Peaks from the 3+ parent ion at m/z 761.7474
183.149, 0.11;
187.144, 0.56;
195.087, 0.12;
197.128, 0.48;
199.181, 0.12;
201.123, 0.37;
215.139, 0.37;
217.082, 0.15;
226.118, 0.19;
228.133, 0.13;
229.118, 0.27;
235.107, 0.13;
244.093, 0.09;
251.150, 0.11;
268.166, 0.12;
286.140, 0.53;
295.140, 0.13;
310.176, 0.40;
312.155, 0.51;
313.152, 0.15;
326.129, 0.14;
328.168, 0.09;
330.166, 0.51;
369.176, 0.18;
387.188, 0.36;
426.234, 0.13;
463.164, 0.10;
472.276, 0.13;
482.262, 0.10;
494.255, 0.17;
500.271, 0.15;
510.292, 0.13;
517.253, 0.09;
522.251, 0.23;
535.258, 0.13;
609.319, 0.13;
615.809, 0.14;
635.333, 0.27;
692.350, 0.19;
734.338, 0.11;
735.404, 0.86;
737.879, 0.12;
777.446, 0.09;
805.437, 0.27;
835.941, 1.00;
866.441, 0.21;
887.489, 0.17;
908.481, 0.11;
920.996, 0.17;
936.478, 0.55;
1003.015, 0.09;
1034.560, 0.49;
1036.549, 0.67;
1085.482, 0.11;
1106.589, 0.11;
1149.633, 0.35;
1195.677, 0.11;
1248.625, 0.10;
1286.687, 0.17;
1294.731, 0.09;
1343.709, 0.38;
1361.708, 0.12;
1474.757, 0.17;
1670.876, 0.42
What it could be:
1) ITDIGIPVMGHLGLMPQSIYK: 99%
Modifications: none
Molecular formula: C104H171N25O28S2
Calculated monoisotopic mass: 2282.2167 Da
Intensity explained: 73%
Bonds covered: 14 of 20
Protein: 3-methyl-2-oxobutanoate hydroxymethyltransferase (panB, Q8KCS2)
Protein positions: 140-160
Organism: Chlorobaculum tepidum
Observed mass: 2282.220 Da
Order not shown by the fragments: I1-T2, P7-V8, G13-L14, P16-Q17, S18-I19, Y20-K21
Marked peaks: 310.176 is y2, 510.292 is y4, 735.404 is y6, 866.441 is y7, 1036.549 is y9, 1149.633 is y10, 1286.687 is y11, 1343.709 is y12, 1474.757 is y13, 737.879 is y13^2, 1670.876 is y15, 835.941 is y15^2, 920.996 is y17^2, 215.139 is b2, 330.166 is b3, 500.271 is b5, 635.333 is y11-NH3^2, 197.128 is b2-H2O, 312.155 is b3-H2O, 482.262 is b5-H2O, 187.144 is a2, 472.276 is a5, 195.087 is GH internal, 201.123 is SI internal, 217.082 is TD internal, 226.118 is PQ internal, 229.118 is DI internal, 251.150 is HL internal, 268.166 is GIP internal, 286.140 is DIG internal, 295.140 is PQS-H2O internal, 313.152 is PQS internal, 326.129 is MGH internal, 328.168 is PVM internal, 387.188 is TDIG internal, 426.234 is PQSI internal, 522.251 is PVMGH internal

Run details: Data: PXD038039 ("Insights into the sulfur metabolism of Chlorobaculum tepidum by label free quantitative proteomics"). Taxonomy: Chlorobaculum tepidum TLS. The sample: material: whole cell lysate; time: 20 hours post incubation. Digestion protease: trypsin. Fragment ions were generated by HCD.